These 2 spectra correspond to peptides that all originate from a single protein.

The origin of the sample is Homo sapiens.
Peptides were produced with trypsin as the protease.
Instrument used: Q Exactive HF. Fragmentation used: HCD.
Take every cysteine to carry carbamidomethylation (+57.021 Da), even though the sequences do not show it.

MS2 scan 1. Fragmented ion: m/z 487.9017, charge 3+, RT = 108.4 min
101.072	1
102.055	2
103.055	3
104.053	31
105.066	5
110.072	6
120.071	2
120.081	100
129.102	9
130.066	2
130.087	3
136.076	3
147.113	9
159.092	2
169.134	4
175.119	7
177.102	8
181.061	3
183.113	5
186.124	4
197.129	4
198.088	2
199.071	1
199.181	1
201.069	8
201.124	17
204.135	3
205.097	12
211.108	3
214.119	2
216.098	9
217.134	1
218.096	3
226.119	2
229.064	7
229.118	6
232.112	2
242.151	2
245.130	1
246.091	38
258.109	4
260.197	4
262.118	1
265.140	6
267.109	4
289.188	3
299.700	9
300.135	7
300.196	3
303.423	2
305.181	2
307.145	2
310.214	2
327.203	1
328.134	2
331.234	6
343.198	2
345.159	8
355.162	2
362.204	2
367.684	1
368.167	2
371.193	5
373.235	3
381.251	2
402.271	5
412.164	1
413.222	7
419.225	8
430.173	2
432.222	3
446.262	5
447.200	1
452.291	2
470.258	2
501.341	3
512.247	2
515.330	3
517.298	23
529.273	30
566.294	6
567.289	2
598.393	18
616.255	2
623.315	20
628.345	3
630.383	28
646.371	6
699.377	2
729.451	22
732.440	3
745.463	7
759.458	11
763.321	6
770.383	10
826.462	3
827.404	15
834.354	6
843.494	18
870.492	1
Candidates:
  HEYWFAVPQER (0.99)
Fragment assignments: 101.072 = immonium Q; 102.055 = immonium E; 110.072 = immonium H; 120.081 = immonium F; 136.076 = immonium Y; 159.092 = immonium W; 175.119 = y1+; 265.140 = y4++; 267.109 = b2+; 355.162 = internal PQE; 412.164 = b3-H2O+; 430.173 = b3+; 432.222 = y3+; 512.247 = y4-NH3+; 529.273 = y4+; 616.255 = b4+; 628.345 = y5+; 699.377 = y6+; 763.321 = b5+; 834.354 = b6+
Another precursor seems to contribute: FGFGFGGTGK (2+, m/z 487.74): 147.113 = y1+; 204.135 = y2+; 205.097 = b2+; 305.181 = y3+; 362.204 = y4+; 419.225 = y5+; 566.294 = y6+; 623.315 = y7+; 770.383 = y8+; 827.404 = y9+

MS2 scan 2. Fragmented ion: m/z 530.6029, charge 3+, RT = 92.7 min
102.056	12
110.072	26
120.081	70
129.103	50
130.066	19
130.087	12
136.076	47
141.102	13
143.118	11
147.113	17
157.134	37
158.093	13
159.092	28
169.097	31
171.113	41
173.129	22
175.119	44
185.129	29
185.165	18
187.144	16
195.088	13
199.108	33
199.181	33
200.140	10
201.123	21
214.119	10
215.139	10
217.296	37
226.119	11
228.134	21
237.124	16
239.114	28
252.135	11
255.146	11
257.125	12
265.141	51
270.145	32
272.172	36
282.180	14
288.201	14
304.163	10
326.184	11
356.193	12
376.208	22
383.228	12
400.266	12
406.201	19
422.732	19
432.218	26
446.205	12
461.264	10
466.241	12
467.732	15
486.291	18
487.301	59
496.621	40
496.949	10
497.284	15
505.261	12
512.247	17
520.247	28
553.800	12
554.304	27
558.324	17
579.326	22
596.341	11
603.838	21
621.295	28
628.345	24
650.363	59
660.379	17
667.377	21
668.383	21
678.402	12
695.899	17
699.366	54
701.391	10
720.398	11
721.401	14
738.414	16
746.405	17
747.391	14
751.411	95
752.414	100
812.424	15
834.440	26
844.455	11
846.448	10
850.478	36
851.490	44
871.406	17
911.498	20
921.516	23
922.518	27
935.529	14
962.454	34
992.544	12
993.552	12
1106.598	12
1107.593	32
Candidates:
  KHEYWFAVPQER (0.99)
Fragment assignments: 102.056 = immonium E; 110.072 = immonium H; 120.081 = immonium F; 136.076 = immonium Y; 158.093 = y1-NH3+; 159.092 = immonium W; 175.119 = y1+; 265.141 = y4++; 304.163 = y2+; 432.218 = y3+; 446.205 = b6++; 512.247 = y4-NH3+; 628.345 = y5+; 846.448 = y7+; 962.454 = b7+

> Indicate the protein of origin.
Oxidation resistance protein 1 (OXR1, Q8N573).

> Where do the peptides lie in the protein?
KHEYWFAVPQER (588-599), HEYWFAVPQER (589-599).

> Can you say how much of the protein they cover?
12/874 residues (1%).